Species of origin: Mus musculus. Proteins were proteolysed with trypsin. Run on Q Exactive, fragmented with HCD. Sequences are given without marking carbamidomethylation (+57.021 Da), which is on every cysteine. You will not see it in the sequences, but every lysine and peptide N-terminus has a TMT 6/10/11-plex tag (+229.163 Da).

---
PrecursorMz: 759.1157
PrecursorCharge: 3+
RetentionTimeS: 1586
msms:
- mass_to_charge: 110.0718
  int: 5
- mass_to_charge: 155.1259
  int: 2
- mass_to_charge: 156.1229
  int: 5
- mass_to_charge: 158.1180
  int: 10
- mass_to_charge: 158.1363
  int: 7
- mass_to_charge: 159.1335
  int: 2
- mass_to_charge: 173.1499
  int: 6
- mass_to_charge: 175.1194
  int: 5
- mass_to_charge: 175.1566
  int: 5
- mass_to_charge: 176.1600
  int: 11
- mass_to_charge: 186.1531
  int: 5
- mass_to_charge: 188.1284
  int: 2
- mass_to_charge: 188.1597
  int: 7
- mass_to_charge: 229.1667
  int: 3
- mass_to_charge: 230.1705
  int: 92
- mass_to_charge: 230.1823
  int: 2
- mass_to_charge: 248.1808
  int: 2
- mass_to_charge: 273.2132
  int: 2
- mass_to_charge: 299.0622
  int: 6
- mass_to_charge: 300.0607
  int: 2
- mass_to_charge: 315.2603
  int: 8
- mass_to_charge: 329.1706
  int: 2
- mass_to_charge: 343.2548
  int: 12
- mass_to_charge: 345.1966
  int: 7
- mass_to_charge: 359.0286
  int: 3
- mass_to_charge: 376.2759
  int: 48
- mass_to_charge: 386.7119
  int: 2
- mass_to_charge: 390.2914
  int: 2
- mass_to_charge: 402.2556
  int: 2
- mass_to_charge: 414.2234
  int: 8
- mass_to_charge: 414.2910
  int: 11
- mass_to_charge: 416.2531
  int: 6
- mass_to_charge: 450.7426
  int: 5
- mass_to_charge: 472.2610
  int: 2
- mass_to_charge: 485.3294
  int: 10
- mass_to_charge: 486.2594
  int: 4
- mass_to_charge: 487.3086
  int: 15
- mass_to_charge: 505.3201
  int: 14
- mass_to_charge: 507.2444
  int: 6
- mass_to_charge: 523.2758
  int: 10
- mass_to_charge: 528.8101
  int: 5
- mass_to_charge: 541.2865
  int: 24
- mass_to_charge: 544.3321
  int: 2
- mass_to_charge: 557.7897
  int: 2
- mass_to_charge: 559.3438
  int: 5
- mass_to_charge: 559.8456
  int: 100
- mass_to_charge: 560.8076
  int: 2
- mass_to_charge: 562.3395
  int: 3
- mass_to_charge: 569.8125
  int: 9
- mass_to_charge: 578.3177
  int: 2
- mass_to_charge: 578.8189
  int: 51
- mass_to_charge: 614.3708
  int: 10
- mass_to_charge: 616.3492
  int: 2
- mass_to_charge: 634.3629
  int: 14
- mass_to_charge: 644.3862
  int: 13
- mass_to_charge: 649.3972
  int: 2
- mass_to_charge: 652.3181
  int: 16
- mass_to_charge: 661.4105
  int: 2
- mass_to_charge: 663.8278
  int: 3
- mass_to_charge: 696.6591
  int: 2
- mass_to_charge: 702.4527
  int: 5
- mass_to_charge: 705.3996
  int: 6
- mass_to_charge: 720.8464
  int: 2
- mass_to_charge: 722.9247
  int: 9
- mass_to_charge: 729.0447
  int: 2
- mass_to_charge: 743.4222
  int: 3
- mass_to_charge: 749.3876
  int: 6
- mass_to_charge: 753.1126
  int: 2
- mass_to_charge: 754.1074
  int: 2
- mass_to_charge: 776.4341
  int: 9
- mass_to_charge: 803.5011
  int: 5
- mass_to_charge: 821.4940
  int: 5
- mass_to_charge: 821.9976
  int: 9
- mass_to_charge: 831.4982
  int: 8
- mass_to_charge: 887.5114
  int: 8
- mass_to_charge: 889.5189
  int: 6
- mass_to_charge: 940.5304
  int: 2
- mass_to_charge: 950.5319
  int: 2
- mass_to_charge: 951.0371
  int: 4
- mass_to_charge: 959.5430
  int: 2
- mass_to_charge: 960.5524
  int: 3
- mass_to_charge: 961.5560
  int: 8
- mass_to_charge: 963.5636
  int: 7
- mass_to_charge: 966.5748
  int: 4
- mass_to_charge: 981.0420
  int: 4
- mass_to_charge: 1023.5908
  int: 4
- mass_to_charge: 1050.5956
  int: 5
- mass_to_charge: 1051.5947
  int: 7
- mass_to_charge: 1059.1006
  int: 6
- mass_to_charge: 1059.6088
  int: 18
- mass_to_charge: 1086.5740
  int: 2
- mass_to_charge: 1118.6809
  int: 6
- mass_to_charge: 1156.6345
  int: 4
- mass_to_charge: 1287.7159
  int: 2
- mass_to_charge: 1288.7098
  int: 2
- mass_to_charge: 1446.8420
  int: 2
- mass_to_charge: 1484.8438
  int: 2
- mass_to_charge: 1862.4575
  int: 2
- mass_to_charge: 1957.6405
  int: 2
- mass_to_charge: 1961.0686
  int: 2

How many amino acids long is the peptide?
It contains 11 residues.

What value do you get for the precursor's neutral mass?
With 1.00728 as the proton mass, (m/z − 1.00728) × 3 = 2274.325 Da.

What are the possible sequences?
DKEPQLKN(+0.98)EEK
Confidence: firm, 99%
Other contenders: n/a

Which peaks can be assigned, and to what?
230.1705 -> tag ion, 345.1966 -> b1, 376.2759 -> y1, 416.2531 -> b3++, 487.3086 -> y2-H2O, 505.3201 -> y2, 528.8101 -> b5++, 616.3492 -> y3-H2O, 634.3629 -> y3, 644.3862 -> y10+++, 702.4527 -> b2, 722.9247 -> y8++, 749.3876 -> y4, 753.1126 -> prec-H2O+++, 803.5011 -> a3, 821.4940 -> b8++, 821.9976 -> b8++ 13C, 831.4982 -> b3, 950.5319 -> b10++